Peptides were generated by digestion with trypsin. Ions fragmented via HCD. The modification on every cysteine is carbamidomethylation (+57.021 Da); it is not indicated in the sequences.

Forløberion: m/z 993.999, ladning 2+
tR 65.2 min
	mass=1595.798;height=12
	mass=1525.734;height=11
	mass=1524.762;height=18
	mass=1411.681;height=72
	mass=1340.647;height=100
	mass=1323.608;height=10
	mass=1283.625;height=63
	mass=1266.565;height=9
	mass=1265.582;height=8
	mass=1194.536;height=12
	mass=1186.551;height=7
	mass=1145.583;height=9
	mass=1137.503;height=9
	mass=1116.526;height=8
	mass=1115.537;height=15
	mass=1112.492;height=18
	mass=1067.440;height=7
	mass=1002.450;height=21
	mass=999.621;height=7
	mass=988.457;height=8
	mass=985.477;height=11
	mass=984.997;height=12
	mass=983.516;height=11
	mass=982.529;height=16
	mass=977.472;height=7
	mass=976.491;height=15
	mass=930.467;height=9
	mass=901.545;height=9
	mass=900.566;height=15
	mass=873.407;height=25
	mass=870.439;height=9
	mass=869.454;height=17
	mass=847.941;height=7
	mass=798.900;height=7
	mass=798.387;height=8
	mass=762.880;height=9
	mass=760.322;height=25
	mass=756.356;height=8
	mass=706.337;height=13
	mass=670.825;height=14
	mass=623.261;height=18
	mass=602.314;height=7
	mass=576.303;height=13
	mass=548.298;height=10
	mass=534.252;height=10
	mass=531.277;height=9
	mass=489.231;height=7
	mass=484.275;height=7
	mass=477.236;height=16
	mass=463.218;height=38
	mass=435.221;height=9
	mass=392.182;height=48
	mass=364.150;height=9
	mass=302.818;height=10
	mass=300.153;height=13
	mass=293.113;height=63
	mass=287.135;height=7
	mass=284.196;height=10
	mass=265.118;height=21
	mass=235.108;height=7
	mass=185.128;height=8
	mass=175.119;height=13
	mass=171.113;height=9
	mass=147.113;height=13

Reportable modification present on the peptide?
None.

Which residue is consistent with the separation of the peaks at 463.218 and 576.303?
Measured gap 113.085 versus residue mass 113.084: a match to leucine or isoleucine (L/I).

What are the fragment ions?
147.113 -> y1 +K; 623.261 -> y5; 760.322 -> y6 +H; 873.407 -> y7 +L; 1002.450 -> y8 +E; 1115.537 -> y9 +L; 1283.625 -> y11 +PA; 1340.647 -> y12 +G; 670.825 -> y12++; 1411.681 -> y13 +A; 706.337 -> y13++; 1524.762 -> y14 +L; 762.880 -> y14++; 1595.798 -> y15 +A; 847.941 -> y16++ +V; 293.113 -> b2 +YE; 392.182 -> b3 +V; 463.218 -> b4 +A; 576.303 -> b5 +L; 1323.608 -> y12-NH3; 265.118 -> a2; 435.221 -> a4; 984.997 -> parent-H2O++; 985.477 -> parent-NH3++; 171.113 -> VA internal; 185.128 -> AL internal; 284.196 -> VAL internal; 300.153 -> EVA internal

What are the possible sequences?
YEVALAGPALELHNCMAK (90%)

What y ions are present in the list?
y1, y5, y6, y7, y8, y9, y11, y12, y13, y14, y15 and y16.

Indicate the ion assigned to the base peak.
mz=1340.647; ion=y12; description=the last 12 residues (GPALELHNCMAK), charge 1+

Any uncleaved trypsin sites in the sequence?
Missed cleavages: none.

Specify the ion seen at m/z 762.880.
m/z 762.880 is y14++: the last 14 residues (LAGPALELHNCMAK), charge 2+.